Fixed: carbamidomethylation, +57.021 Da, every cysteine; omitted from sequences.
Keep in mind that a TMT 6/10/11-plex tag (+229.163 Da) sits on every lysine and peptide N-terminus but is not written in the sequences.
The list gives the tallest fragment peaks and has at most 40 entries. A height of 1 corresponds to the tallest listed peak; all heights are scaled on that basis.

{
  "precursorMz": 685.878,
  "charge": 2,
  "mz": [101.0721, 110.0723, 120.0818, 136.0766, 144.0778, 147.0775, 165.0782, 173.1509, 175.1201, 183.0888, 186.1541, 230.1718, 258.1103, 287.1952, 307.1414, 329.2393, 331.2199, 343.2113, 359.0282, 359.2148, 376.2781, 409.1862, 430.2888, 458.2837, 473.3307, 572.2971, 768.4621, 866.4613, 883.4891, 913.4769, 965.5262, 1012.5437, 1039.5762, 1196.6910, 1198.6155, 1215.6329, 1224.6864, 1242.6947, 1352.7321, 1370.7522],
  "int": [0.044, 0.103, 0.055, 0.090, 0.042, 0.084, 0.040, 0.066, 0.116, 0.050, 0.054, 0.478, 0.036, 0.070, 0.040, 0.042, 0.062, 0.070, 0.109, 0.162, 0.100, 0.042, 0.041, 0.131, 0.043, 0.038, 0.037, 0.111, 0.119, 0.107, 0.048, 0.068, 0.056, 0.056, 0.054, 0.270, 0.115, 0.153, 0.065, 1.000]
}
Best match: EVPGRDVLEQ (prob. 99%)
Chemical formula: C56[13C]4H100N15[15N]O20 | Share of listed intensity explained: 60% | Bond coverage: 5 of 9 | Protein's organism: Cupriavidus necator | Precursor neutral mass: 1369.741 Da | Residues the ladder does not order: P3-R5, V7-E9
Ion assignments:
immonium Q	101.0721
y1+	147.0775
cleaved tag	230.1718
y2-H2O+	258.1103
a1+	331.2199
b1+	359.2148
a2+	430.2888
b2+	458.2837
b5+	768.4621
b6-NH3+	866.4613
b6+	883.4891
y8+	913.4769
b7-NH3+	965.5262
y9+	1012.5437
a9+	1196.6910
b9+	1224.6864
parent+	1370.7522

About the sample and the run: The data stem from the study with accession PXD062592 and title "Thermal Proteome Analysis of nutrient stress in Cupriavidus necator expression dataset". In terms of species, the sample is from Cupriavidus necator H16. The sample: strain: H16; material: cells. The digestion used trypsin. The mass spectrometer used for acquisition was Q Exactive. Fragment m/z values are singly charged equivalents where a charge could be assigned, and as recorded otherwise.